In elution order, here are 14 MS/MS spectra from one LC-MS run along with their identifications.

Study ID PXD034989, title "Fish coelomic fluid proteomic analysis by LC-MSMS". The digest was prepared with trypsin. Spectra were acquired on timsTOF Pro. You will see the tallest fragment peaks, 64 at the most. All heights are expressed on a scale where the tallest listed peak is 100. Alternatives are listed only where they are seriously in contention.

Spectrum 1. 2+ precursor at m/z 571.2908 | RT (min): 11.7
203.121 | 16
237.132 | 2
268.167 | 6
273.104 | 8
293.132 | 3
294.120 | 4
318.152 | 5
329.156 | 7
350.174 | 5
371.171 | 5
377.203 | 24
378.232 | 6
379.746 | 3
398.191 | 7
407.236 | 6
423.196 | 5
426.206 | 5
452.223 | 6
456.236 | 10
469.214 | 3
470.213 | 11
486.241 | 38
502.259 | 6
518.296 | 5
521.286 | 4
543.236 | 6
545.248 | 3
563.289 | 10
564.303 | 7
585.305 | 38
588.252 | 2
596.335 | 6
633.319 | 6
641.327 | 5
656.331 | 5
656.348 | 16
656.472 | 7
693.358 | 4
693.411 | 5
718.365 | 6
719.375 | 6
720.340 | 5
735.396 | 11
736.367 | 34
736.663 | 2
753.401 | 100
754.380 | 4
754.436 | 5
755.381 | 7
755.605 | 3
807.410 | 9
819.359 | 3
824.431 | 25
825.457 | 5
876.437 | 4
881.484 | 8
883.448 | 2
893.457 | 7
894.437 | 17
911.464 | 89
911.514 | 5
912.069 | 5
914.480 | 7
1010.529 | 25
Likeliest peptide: MVSAPAVHSSR - 99%
Matched intensity: 67%
Order taken from the database: H8-R11
Labelled peaks:
y5 585.305
y7 +PA 753.401
y7^2 377.203
y8 +A 824.431
y9 +S 911.464
y9^2 456.236
y10 +V 1010.529
b3 +MVS 318.152
b5 +AP 486.241
b7 +AV 656.348
y4-NH3 469.214
y7-H2O 735.396
y7-NH3 736.367
y8-NH3 807.410
y9-H2O 893.457
y9-NH3 894.437
b4-H2O 371.171
a2 203.121
internal VH 237.132
internal PAV 268.167

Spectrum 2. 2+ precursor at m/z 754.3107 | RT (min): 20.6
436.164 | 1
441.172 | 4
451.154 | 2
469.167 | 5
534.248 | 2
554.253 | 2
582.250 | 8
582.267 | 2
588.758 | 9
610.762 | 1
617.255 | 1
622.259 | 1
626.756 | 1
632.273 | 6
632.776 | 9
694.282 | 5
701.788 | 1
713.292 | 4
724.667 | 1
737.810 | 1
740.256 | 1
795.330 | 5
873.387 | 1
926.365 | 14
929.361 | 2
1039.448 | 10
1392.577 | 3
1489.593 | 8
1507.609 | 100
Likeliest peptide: DESHLMTC(cam)TEER - 99%
Matched intensity: 89%
Source protein: Serum albumin 2 (EOD39_11471, A0A662YVA5)
Location: 505-516
Order taken from the database: T9-R12
Labelled peaks:
y4 534.248
y5 +C(cam) 694.282
y6 +T 795.330
y7 +M 926.365
y8 +L 1039.448
y9^2 +H 588.758
y10^2 +S 632.273
y11 +E 1392.577
b4 469.167
b5 +L 582.250
b6 +M 713.292
b4-H2O 451.154
a4 441.172
a5 554.253
precursor 1507.609
y10^2 isotope 632.776

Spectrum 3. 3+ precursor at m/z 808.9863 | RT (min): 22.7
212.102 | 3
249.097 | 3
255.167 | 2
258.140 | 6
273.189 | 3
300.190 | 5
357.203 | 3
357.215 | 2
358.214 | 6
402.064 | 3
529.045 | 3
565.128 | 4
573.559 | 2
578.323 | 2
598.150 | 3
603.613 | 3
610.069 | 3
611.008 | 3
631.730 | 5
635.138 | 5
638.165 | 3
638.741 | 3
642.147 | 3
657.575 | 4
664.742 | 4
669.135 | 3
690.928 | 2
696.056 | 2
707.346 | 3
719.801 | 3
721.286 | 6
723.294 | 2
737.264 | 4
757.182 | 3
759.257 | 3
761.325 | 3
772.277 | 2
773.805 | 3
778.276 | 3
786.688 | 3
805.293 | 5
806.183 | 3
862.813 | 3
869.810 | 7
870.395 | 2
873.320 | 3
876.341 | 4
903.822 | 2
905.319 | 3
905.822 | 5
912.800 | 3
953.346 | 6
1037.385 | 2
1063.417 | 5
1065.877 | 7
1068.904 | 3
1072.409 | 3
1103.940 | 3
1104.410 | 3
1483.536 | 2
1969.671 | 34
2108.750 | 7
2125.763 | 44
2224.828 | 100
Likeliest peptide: TVVGVC(cam)AEM(ox)C(cam)SHDSDC(cam)PNDQK - 90%
Matched intensity: 61%
Order taken from the database: T1-V2, M9-S14, C16-K21
Labelled peaks:
y6 761.325
y7 +D 876.341
y13^2 805.293
y14^2 +E 869.810
y15^2 +A 905.319
y16 +C(cam) 1969.671
y18 +GV 2125.763
y19 +V 2224.828
b3 +TVV 300.190
b4 +G 357.215
y2-NH3 258.140
y15-CH4SO^2 873.320
y18-NH3 2108.750
y19-NH3^2 1104.410
b16-H2O^2 903.822
internal PN 212.102
y15^2 isotope 905.822

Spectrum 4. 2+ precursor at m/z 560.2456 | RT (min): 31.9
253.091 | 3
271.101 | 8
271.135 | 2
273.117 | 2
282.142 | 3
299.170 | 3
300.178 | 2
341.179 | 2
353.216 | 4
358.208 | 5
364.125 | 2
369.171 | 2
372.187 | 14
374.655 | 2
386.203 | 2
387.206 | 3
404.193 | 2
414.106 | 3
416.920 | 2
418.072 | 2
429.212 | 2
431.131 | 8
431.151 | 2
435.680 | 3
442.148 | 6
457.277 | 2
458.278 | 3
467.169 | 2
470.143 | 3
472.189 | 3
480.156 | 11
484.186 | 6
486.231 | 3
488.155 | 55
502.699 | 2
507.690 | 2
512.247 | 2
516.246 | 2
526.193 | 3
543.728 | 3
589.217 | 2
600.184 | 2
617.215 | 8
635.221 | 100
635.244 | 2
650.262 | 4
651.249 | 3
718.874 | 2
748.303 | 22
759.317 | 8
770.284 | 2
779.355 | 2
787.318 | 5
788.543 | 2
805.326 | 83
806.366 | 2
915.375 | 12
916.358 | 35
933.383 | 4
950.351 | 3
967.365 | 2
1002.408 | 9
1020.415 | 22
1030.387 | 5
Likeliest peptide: VSQGLFGC(cam)DH - 99%
Matched intensity: 76%
Order taken from the database: D9-H10
Labelled peaks:
y2 +DH 271.101
y3 +C(cam) 431.131
y4 +G 488.155
y5 +F 635.221
y6 +L 748.303
y6^2 374.655
y7 +G 805.326
y8 +Q 933.383
y9 +S 1020.415
b4 372.187
y2-H2O 253.091
y4-H2O 470.143
y5-H2O 617.215
y7-H2O 787.318
y8-H2O 915.375
y8-NH3 916.358
y9-H2O 1002.408
internal SQG 273.117
internal QGL 299.170
internal SQGL 386.203

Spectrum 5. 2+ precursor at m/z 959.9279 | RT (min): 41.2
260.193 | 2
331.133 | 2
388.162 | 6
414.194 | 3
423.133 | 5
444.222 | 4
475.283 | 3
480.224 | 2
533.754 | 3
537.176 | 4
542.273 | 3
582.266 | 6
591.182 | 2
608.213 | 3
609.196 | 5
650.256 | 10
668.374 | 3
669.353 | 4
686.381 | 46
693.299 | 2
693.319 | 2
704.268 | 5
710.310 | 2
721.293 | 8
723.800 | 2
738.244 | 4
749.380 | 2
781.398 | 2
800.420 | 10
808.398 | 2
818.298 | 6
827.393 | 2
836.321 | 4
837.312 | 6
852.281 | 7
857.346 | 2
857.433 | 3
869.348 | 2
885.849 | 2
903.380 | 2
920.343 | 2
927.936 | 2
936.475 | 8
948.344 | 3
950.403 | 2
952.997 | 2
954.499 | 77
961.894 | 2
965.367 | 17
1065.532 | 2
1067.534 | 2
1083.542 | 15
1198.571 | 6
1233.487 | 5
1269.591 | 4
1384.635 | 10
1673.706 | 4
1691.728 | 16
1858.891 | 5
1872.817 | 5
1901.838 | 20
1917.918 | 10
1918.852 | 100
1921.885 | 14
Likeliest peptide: INC(cam)FDADEPGNPNSQIK - 99%
Matched intensity: 75%
Order taken from the database: P12-N13, S14-Q15, I16-K17
Labelled peaks:
y2 +IK 260.193
y4 +SQ 475.283
y6 +PN 686.381
y7 +N 800.420
y8 +G 857.433
y9 +P 954.499
y10 +E 1083.542
y10^2 542.273
y11 +D 1198.571
y12 +A 1269.591
y13 +D 1384.635
y15 +C(cam)F 1691.728
y16^2 +N 903.380
b3 +INC(cam) 388.162
b5 +FD 650.256
b6 +A 721.293
b7 +D 836.321
b8 +E 965.367
b11 +PGN 1233.487
y6-H2O 668.374
y6-NH3 669.353
y9-H2O 936.475
y10-H2O 1065.532
y10-NH3^2 533.754
y15-H2O 1673.706
b6-NH3 704.268
b7-H2O 818.298
b8-NH3 948.344
a6 693.299
precursor 1918.852
internal C(cam)FD 423.133
internal NC(cam)FD 537.176

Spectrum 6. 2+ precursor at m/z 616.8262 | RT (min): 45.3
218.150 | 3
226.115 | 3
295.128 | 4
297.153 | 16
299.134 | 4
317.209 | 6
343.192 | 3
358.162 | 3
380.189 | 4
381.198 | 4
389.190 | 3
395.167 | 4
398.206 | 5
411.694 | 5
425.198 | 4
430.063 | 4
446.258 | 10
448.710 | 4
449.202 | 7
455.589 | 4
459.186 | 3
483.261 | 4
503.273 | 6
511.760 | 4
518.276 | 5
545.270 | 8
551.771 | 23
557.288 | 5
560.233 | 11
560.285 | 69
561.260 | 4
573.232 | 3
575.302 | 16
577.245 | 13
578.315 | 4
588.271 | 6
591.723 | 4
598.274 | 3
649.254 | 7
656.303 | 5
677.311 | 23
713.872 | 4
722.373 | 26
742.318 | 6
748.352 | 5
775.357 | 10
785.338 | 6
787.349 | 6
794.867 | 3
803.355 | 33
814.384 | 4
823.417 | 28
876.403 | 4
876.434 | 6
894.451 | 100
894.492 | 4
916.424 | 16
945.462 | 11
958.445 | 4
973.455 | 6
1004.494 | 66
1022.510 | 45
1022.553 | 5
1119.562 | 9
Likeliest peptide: LPQATFEEVAK - 99%
Matched intensity: 60%
Order taken from the database: E8-V9, A10-K11
Labelled peaks:
y2 +AK 218.150
y4 +EV 446.258
y5 +E 575.302
y6 +F 722.373
y7 +T 823.417
y8 +A 894.451
y9 +Q 1022.510
y9^2 511.760
y10 +P 1119.562
y10^2 560.285
y5-H2O 557.288
y8-H2O 876.434
y9-H2O 1004.494
y10-NH3^2 551.771
internal PQA 297.153
internal ATFE 449.202
internal PQATF 545.270

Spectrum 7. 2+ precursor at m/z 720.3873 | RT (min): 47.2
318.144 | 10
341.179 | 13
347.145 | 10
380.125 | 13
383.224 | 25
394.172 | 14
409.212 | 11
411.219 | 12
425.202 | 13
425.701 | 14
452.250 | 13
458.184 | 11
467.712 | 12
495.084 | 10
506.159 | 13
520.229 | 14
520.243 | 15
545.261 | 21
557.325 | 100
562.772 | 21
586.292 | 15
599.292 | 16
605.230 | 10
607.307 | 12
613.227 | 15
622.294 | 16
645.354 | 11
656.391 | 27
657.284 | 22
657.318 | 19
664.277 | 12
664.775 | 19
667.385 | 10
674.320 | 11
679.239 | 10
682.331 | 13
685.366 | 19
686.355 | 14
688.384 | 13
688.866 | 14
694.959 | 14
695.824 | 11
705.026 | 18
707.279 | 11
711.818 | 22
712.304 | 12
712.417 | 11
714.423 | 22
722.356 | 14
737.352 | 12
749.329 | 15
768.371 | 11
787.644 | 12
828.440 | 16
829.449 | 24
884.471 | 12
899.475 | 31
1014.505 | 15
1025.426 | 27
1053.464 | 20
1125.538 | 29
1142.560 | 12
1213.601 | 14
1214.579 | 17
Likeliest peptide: IIAQDADGVPVDVK - 99%
Matched intensity: 27%
Order taken from the database: D7-G8, P10-K14
Labelled peaks:
y5 557.325
y6 +V 656.391
y8 +DG 828.440
y9 +A 899.475
y10 +D 1014.505
y11 +Q 1142.560
y12 +A 1213.601
y12^2 607.307
y11-NH3 1125.538
y11-H2O^2 562.772
internal VPVD 411.219

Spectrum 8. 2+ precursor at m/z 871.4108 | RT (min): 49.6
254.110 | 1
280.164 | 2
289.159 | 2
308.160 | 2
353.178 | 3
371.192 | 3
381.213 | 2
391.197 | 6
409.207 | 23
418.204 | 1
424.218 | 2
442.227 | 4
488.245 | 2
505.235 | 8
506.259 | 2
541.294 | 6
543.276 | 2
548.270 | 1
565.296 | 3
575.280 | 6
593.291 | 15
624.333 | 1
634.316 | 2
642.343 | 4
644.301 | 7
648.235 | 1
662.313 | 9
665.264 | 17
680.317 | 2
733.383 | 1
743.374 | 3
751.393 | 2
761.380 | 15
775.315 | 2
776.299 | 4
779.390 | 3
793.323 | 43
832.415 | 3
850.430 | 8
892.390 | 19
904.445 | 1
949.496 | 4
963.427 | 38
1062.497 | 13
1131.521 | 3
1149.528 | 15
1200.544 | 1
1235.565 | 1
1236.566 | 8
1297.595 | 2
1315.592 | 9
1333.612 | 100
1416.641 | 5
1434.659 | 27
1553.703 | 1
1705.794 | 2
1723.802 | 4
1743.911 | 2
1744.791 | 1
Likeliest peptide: (pyro)-QPVTPSSVAVQC(cam)SENR - 99%
Matched intensity: 90%
Order taken from the database: Q1-V3, N15-R16
Labelled peaks:
y2 +NR 289.159
y3 +E 418.204
y4 +S 505.235
y5 +C(cam) 665.264
y6 +Q 793.323
y7 +V 892.390
y8 +A 963.427
y9 +V 1062.497
y10 +S 1149.528
y11 +S 1236.566
y12 +P 1333.612
y13 +T 1434.659
b3 +(pyro)-QPV 308.160
b4 +T 409.207
b5 +P 506.259
b6 +S 593.291
b7 +S 680.317
b8 +V 779.390
b9 +A 850.430
b10 +V 949.496
y5-NH3 648.235
y6-H2O 775.315
y6-NH3 776.299
y10-H2O 1131.521
y12-H2O 1315.592
y13-H2O 1416.641
b4-H2O 391.197
b5-H2O 488.245
b7-H2O 662.313
b8-H2O 761.380
b9-H2O 832.415
a3 280.164
a4 381.213
a6 565.296
a8 751.393
internal PSSV 371.192
internal PSSVA 442.227
internal PSSVAV 541.294

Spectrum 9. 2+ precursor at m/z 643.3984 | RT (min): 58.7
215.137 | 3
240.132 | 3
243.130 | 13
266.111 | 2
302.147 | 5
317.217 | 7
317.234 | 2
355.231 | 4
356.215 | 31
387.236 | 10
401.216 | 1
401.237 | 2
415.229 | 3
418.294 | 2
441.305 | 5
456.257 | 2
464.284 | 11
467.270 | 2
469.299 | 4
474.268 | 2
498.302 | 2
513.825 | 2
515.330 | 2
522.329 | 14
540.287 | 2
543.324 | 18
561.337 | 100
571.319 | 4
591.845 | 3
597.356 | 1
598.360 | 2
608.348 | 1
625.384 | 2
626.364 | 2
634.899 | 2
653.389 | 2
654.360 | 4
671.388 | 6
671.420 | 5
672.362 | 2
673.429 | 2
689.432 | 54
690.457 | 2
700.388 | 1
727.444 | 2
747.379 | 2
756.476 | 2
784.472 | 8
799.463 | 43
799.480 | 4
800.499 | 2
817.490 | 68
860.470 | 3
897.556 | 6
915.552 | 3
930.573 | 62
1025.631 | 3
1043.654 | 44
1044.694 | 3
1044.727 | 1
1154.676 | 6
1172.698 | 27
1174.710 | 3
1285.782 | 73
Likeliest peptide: LELIQKPFGLK - 99%
Matched intensity: 74%
Order taken from the database: G9-K11
Labelled peaks:
y3 +GLK 317.217
y4 +F 464.284
y5 +P 561.337
y6 +K 689.432
y7 +Q 817.490
y8 +I 930.573
y9 +L 1043.654
y9^2 522.329
y10 +E 1172.698
b2 +LE 243.130
b3 +L 356.215
b4 +I 469.299
b5 +Q 597.356
a2 215.137
a4 441.305
precursor 1285.782
internal PFG 302.147
internal LIQ 355.231
internal PFGL 415.229

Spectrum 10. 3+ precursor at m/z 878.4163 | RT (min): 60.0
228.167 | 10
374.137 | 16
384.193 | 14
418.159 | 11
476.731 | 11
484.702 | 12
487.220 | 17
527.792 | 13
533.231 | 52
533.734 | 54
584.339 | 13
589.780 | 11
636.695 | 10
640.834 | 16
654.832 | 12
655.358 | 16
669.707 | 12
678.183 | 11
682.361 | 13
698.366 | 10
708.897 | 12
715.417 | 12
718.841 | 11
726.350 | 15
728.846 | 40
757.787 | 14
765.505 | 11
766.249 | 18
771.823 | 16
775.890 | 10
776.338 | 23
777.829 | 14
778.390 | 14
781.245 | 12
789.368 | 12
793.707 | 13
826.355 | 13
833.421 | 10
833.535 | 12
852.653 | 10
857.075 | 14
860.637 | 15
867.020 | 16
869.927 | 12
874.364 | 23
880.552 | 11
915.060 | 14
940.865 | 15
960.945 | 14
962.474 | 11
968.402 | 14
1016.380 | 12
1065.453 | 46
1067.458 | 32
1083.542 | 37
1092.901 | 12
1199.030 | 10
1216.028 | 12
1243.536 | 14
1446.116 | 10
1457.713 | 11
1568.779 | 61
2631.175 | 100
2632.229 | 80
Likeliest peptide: TTVKPGQC(cam)PLPEM(ox)IPPC(cam)AASC(cam)FR - 90%
Matched intensity: 31%
Source protein: Ovarian fibroin-like substance-3 (Q9DEX9)
Location: 30-52
Order taken from the database: T1-G6, Q7-L10, P11-E12, P16-R23
Labelled peaks:
y8 968.402
y8^2 484.702
y9 +P 1065.453
y9^2 533.231
y10^2 +I 589.780
y13^2 +PEM(ox) 776.338
b6 584.339
b12^2 654.832
b14 +M(ox)I 1568.779
b15^2 +P 833.421
b9-NH3^2 476.731
b14-H2O^2 775.890
precursor-CH4SO^3 857.075
internal PEM(ox) 374.137
internal LPEM(ox) 487.220
y9^2 isotope 533.734

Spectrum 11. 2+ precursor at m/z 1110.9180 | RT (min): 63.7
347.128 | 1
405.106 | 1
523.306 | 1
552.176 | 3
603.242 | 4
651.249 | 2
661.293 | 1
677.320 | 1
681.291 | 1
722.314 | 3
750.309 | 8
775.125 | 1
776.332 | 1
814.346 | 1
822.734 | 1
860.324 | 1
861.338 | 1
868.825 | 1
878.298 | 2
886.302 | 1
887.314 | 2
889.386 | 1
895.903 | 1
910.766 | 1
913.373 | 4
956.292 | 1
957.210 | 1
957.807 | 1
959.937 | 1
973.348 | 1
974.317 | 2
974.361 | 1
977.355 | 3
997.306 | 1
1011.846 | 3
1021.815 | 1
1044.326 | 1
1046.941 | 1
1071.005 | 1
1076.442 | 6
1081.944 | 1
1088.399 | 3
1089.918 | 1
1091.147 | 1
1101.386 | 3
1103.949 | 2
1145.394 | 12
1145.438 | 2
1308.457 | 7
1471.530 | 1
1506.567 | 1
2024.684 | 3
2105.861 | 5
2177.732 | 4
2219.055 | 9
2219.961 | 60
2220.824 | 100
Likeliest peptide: VVC(cam)DEFYYGDDC(cam)TDFC(cam)R - 90%
Matched intensity: 52%
Order taken from the database: C3-E5, G9-D10, D11-R17
Labelled peaks:
y7 973.348
y9 +GD 1145.394
y10 +Y 1308.457
y11 +Y 1471.530
y15^2 1011.846
b5 603.242
b6 +F 750.309
b7 +Y 913.373
b8 +Y 1076.442
a6 722.314
precursor 2220.824

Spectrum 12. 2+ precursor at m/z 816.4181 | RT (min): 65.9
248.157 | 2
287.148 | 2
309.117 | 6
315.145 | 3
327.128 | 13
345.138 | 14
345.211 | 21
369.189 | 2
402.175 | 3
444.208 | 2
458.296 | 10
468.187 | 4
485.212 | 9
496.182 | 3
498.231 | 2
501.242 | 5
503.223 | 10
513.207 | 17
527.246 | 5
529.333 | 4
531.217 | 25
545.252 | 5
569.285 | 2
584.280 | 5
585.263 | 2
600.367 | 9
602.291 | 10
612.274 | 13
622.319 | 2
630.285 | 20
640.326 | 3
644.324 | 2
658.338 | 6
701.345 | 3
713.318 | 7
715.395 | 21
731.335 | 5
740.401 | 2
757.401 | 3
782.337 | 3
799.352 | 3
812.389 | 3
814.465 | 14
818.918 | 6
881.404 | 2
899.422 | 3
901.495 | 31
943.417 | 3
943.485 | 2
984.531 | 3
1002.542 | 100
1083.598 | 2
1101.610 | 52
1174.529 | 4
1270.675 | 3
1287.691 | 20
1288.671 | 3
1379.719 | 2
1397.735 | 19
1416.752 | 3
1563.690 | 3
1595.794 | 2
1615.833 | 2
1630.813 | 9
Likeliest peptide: ESQWVTSVDAALPTK - 99%
Matched intensity: 80%
Order taken from the database: E1-Q3, T14-K15
Labelled peaks:
y2 +TK 248.157
y3 +P 345.211
y4 +L 458.296
y5 +A 529.333
y6 +A 600.367
y7 +D 715.395
y8 +V 814.465
y9 +S 901.495
y10 +T 1002.542
y11 +V 1101.610
y12 +W 1287.691
b3 +ESQ 345.138
b4 +W 531.217
b5 +V 630.285
b6 +T 731.335
b11 1174.529
y10-H2O 984.531
y11-H2O 1083.598
y12-NH3 1270.675
y13-H2O 1397.735
b3-H2O 327.128
b4-H2O 513.207
b5-H2O 612.274
b6-H2O 713.318
b8-H2O 899.422
a4 503.223
a5 602.291
internal QW-CO 287.148
internal QW 315.145
internal SQW 402.175
internal SQWV 501.242

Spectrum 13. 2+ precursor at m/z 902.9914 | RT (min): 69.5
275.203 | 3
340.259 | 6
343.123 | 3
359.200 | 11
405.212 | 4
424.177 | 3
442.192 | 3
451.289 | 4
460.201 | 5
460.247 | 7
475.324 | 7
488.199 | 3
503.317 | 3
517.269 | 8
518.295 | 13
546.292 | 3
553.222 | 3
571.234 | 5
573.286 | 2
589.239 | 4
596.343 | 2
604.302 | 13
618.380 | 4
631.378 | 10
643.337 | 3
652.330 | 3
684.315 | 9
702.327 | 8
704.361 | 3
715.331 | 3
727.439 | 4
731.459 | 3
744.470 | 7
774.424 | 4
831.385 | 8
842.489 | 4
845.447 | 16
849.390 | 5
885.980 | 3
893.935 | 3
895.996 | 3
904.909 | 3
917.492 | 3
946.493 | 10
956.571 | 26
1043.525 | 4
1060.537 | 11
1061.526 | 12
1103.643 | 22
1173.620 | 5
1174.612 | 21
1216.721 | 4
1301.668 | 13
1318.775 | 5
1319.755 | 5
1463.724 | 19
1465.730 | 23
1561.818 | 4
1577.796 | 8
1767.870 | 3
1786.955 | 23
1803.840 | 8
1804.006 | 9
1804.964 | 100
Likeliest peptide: EGDSVTLFPQLTEIKK - 90%
Matched intensity: 38%
Order taken from the database: E1-V5, P9-Q10, T12-I14
Labelled peaks:
y2 +KK 275.203
y5 +TEI 618.380
y6 +L 731.459
y8 +PQ 956.571
y9 +F 1103.643
y10 +L 1216.721
b5 488.199
b6 +T 589.239
b7 +L 702.327
b8 +F 849.390
y7-NH3 842.489
b6-H2O 571.234
b7-H2O 684.315
b8-H2O 831.385
a5 460.201
precursor 1804.964
Likely interfering peptide: LLIYQINTLQSGTPSR/2 at m/z 902.50, with b3 340.259, y3 359.200, y4 460.247, b4 503.317, y5 517.269, y6 604.302, b5 631.378, y8 845.447, y9 946.493, y10 1060.537, y11 1173.620, y12 1301.668

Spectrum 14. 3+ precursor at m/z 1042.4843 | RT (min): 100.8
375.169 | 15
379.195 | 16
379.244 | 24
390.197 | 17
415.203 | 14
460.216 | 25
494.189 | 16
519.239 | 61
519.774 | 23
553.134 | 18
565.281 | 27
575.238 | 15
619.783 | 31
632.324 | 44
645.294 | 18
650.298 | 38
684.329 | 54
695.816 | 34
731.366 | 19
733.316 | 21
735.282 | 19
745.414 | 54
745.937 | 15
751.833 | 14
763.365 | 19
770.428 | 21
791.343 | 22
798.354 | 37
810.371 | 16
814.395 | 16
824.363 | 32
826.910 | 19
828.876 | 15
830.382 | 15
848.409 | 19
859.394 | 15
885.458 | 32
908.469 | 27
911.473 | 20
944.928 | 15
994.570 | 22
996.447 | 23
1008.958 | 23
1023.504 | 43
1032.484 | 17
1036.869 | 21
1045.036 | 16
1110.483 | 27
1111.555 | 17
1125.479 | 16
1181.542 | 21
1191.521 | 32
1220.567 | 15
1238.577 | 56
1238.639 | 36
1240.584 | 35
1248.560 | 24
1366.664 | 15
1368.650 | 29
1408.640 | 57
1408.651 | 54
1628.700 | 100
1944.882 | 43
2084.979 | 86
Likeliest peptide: EPGIWSYYEIC(cam)TFLQGASDYLIEDQK - 90%
Matched intensity: 38%
Source protein: chitinase (LOC116043514, A0A8D0AGS5)
Location: 296-321
Order taken from the database: E1-Y8, C11-L14, Q15-G16, A17-S18, D24-K26
Labelled peaks:
y3 +DQK 390.197
y4 +E 519.239
y5 +I 632.324
y6 +L 745.414
y7 +Y 908.469
y8 +D 1023.504
y12 1366.664
b8 996.447
b9 +E 1125.479
b10 +I 1238.577
b16 1944.882
y13-H2O^2 731.366
b4-H2O 379.195
b5-H2O 565.281
b10-H2O 1220.567
b13-H2O 1628.700
b18-H2O 2084.979
internal IC(cam)T 375.169